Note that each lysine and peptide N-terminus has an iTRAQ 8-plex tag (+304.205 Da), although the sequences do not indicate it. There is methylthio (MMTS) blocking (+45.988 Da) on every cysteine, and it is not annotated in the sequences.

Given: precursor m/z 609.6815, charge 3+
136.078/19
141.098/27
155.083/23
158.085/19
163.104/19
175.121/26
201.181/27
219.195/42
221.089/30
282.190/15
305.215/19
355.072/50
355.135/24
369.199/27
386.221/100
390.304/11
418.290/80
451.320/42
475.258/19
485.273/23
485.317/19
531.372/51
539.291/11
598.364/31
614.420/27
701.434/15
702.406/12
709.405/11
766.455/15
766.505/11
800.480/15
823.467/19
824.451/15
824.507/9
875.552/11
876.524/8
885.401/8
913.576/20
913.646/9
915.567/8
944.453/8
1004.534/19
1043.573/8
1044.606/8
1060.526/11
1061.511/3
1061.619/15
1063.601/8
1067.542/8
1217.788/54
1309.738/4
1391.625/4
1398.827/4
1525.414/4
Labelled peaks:
- 386.22: y4
- 418.29: b1
- 531.37: b2
- 598.36: y6
- 614.42: b3-H2O
- 175.12: y1
- 823.47: y9
- 766.46: y8
- 390.30: a1
- 1067.54: y11
- 1043.57: b7-H2O
Putative IDs:
1) LLTQDEGPALVPGGR, 0.99
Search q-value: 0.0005; From protein: Iron-sulfur cluster assembly factor IBA57, mitochondrial (IBA57, Q5T440); Protein positions: 198-212; Observed mass: 1826.023 Da; Order not shown by the fragments: T3-Q4, D5-E6, P8-A9, L10-V11, P12-G14

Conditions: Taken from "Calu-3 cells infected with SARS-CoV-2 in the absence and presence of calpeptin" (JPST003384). Taxonomy: Homo sapiens. Sample details: strain: Calu-3; material: cells. Protease for the digest: trypsin. Source instrument: TripleTOF 5600.